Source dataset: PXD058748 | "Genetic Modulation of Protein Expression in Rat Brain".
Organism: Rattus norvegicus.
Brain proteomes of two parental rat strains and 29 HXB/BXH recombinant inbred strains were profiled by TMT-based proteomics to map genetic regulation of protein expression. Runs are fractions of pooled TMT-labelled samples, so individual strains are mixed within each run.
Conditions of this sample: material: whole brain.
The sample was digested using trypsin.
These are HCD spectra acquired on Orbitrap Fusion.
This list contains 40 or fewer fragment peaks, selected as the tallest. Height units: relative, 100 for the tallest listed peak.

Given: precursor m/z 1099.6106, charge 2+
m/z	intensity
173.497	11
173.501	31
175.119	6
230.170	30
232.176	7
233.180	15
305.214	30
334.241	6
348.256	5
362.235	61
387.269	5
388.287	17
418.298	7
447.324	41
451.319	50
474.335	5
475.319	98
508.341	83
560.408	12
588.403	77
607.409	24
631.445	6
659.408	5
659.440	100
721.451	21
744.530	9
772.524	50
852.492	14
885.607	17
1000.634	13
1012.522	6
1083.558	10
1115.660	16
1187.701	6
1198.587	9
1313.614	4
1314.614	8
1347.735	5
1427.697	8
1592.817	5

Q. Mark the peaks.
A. 451.32 = y1 +K(tmtpro), 508.34 = y2 +G, 607.41 = y3 +V, 721.45 = y4 +N, 852.49 = y5 +M, 1012.52 = y6 +C(cam), 1083.56 = y7 +A, 1198.59 = y8 +D, 1313.61 = y9 +D, 362.24 = b1 +(tmtpro)-G, 475.32 = b2 +I, 588.40 = b3 +I, 659.44 = b4 +A, 772.52 = b5 +I, 885.61 = b6 +L, 1000.63 = b7 +D, 1115.66 = b8 +D, 1592.82 = y12-H2O, 334.24 = a1, 447.32 = a2, 560.41 = a3, 631.45 = a4, 744.53 = a5, 305.21 = whole tag

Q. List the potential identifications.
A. (tmtpro)-GIIAILDDAC(cam)MNVGK(tmtpro)
How sure: 0.99

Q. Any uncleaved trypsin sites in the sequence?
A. No.

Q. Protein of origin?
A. Unconventional myosin-Id (Myo1d, Q63357), residues 451 to 465.